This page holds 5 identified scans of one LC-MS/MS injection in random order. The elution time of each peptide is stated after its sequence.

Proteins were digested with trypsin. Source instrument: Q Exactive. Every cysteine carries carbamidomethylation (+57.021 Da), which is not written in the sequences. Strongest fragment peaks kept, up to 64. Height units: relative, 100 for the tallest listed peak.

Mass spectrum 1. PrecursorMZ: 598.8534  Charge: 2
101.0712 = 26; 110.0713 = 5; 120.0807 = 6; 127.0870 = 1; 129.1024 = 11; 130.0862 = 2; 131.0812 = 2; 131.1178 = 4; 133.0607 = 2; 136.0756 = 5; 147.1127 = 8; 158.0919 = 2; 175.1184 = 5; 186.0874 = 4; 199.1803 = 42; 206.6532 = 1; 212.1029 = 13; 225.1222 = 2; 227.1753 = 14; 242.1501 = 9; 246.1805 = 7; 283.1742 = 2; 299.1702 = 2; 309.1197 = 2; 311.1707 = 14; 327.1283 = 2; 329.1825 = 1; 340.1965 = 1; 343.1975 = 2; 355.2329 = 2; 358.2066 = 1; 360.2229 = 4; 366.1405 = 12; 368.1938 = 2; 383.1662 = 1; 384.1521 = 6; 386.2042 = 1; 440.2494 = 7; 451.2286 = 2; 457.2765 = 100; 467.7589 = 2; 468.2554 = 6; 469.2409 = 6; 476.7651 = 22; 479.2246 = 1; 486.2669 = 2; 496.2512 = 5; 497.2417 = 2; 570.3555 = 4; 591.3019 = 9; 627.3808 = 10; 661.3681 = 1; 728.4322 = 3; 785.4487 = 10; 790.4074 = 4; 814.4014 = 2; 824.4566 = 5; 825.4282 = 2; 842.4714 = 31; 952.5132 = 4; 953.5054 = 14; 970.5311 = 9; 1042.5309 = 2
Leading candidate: ILQGGTGIPNVK
Probability: 0.99
Fragment assignments: 101.0712 [Q immonium], 129.1024 [y1-H2O], 130.0862 [y1-NH3], 147.1127 [y1], 158.0919 [int QG-CO], 186.0874 [int QG], 199.1803 [a2], 212.1029 [int PN], 227.1753 [b2], 242.1501 [int LQ], 246.1805 [y2], 299.1702 [int LQG], 311.1707 [int PNV], 329.1825 [int GTGI], 343.1975 [y3-NH3], 355.2329 [b3], 360.2229 [y3], 440.2494 [y4-NH3], 457.2765 [y4], 476.7651 [y10-H2O(2+)], 570.3555 [y5], 627.3808 [y6], 728.4322 [y7], 785.4487 [y8], 824.4566 [y9-H2O], 842.4714 [y9], 952.5132 [y10-H2O], 953.5054 [y10-NH3], 970.5311 [y10]
Retention time: 75.8 min

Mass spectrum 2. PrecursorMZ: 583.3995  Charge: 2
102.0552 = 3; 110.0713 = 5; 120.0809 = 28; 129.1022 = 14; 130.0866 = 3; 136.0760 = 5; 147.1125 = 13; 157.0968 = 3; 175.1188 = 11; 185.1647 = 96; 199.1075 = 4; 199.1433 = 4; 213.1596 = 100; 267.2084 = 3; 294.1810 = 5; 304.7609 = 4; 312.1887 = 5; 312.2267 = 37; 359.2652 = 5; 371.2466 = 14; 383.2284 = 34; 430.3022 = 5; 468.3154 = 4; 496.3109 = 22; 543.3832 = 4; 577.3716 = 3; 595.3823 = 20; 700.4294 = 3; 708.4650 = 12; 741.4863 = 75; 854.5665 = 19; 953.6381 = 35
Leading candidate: IVVLPTLALVK
Probability: 0.99
Fragment assignments: 129.1022 [y1-H2O], 130.0866 [y1-NH3], 147.1125 [y1], 185.1647 [a2], 199.1075 [int PT], 199.1433 [int VV], 213.1596 [b2], 294.1810 [int LPT-H2O], 312.1887 [int LPT], 312.2267 [b3], 359.2652 [y3], 371.2466 [y7(2+)], 383.2284 [int PTLA], 430.3022 [y4], 468.3154 [y9-H2O(2+)], 496.3109 [int PTLAL], 543.3832 [y5], 595.3823 [int PTLALV], 741.4863 [y7], 854.5665 [y8], 953.6381 [y9]
Retention time: 156.3 min

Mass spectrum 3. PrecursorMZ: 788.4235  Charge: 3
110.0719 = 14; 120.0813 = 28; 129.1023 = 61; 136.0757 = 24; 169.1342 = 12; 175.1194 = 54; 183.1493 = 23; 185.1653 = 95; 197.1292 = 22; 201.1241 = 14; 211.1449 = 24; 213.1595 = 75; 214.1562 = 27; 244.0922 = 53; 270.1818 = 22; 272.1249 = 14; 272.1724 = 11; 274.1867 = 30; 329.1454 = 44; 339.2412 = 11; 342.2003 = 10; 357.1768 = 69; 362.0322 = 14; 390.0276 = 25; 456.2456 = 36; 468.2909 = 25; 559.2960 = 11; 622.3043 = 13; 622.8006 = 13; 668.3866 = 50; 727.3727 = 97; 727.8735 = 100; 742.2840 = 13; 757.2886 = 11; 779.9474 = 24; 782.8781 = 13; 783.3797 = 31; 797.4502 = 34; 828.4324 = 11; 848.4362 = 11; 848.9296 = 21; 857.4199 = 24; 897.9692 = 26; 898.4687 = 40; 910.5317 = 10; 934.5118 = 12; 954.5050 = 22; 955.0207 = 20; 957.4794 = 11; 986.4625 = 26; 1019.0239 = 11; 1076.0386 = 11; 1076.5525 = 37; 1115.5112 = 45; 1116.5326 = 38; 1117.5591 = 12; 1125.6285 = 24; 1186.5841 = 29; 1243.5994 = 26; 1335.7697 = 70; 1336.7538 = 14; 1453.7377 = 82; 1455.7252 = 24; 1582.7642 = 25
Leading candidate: VLNELVLEPLKEEQYYEVR
Probability: 0.99
Fragment assignments: 136.0757 [Y immonium], 175.1194 [y1], 183.1493 [int PL-CO], 185.1653 [a2], 211.1449 [int PL], 213.1595 [b2], 244.0922 [int NE], 274.1867 [y2], 339.2412 [int PLK], 342.2003 [int ELV], 357.1768 [int LNE], 456.2456 [b4], 622.3043 [y9(2+)], 622.8006 [y9(2+) isotope], 668.3866 [b6], 727.3727 [y11(2+)], 727.8735 [y11(2+) isotope], 782.8781 [y12-H2O(2+)], 783.3797 [y12-NH3(2+)], 848.4362 [y13(2+)], 857.4199 [y6], 897.9692 [y14(2+)], 898.4687 [y14(2+) isotope], 910.5317 [b8], 954.5050 [y15(2+)], 986.4625 [y7], 1019.0239 [y16(2+)], 1076.0386 [y17(2+)], 1115.5112 [y8], 1243.5994 [y9], 1453.7377 [y11], 1582.7642 [y12]
Retention time: 158.2 min

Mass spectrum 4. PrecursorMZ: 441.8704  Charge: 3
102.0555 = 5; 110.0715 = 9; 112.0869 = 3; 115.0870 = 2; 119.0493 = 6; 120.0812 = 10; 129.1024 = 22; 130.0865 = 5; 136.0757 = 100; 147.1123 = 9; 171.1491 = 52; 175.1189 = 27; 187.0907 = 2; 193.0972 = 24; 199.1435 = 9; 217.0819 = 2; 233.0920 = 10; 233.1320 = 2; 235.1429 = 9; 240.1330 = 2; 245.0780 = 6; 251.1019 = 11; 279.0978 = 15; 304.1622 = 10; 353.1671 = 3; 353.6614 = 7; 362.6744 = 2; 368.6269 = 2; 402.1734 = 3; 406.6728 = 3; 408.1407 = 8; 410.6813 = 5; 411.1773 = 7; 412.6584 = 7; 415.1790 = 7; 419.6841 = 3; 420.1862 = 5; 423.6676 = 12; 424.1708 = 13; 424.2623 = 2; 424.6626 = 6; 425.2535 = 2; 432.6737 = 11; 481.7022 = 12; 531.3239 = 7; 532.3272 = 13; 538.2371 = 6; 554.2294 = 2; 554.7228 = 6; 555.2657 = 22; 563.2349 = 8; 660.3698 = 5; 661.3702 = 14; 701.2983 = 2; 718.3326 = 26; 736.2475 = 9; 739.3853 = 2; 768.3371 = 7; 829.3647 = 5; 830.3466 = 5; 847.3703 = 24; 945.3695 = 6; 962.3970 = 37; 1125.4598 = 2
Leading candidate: VVYDEYNHER
Probability: 0.99
Fragment assignments: 102.0555 [E immonium], 110.0715 [H immonium], 112.0869 [R-NH3 immonium], 136.0757 [Y immonium], 171.1491 [a2], 175.1189 [y1], 199.1435 [b2], 217.0819 [int DE-CO], 245.0780 [int DE], 251.1019 [int YD-CO], 279.0978 [int YD], 304.1622 [y2], 408.1407 [int YDE], 415.1790 [y6-H2O(2+)], 481.7022 [y7(2+)], 538.2371 [y4-NH3], 554.2294 [y8-H2O(2+)], 554.7228 [y8-NH3(2+)], 555.2657 [y4], 563.2349 [y8(2+)], 701.2983 [y5-NH3], 718.3326 [y5], 829.3647 [y6-H2O], 830.3466 [y6-NH3], 847.3703 [y6], 945.3695 [y7-NH3], 962.3970 [y7], 1125.4598 [y8]
Retention time: 40.9 min

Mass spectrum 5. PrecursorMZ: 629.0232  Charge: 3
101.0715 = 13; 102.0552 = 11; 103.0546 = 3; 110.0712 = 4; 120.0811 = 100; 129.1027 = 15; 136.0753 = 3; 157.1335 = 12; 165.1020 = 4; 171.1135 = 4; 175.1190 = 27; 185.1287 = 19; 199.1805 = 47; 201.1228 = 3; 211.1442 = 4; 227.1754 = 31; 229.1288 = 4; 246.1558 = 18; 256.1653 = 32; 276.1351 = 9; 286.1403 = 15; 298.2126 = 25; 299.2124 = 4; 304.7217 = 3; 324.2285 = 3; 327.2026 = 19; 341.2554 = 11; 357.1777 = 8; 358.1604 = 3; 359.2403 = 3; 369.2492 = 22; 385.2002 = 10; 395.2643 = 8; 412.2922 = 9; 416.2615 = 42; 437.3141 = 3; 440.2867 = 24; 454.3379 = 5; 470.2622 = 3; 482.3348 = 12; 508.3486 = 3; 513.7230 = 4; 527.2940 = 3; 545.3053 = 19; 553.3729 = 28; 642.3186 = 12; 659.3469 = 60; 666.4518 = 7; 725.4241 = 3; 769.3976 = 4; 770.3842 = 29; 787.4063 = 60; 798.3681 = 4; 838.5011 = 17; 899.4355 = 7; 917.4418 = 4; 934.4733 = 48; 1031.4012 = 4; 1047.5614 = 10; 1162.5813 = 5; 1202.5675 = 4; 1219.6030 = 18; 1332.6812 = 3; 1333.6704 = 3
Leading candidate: LLAALALGDLFQNEGLAR
Probability: 0.99
Fragment assignments: 101.0715 [Q immonium], 102.0552 [E immonium], 120.0811 [F immonium], 157.1335 [int LA-CO], 171.1135 [int LG], 175.1190 [y1], 185.1287 [int LA], 199.1805 [a2], 227.1754 [b2], 229.1288 [y2-NH3], 246.1558 [y2], 256.1653 [int LAA], 276.1351 [int FQ], 286.1403 [int LGD], 298.2126 [b3], 327.2026 [int AALA], 341.2554 [a4], 357.1777 [int ALGD], 359.2403 [y3], 369.2492 [b4], 385.2002 [y7-H2O(2+)], 416.2615 [y4], 454.3379 [a5], 482.3348 [b5], 527.2940 [y5-H2O], 545.3053 [y5], 553.3729 [b6], 642.3186 [y6-NH3], 659.3469 [y6], 666.4518 [b7], 769.3976 [y7-H2O], 770.3842 [y7-NH3], 787.4063 [y7], 838.5011 [b9], 917.4418 [y8-NH3], 934.4733 [y8], 1047.5614 [y9], 1162.5813 [y10], 1219.6030 [y11], 1332.6812 [y12]
Retention time: 214.5 min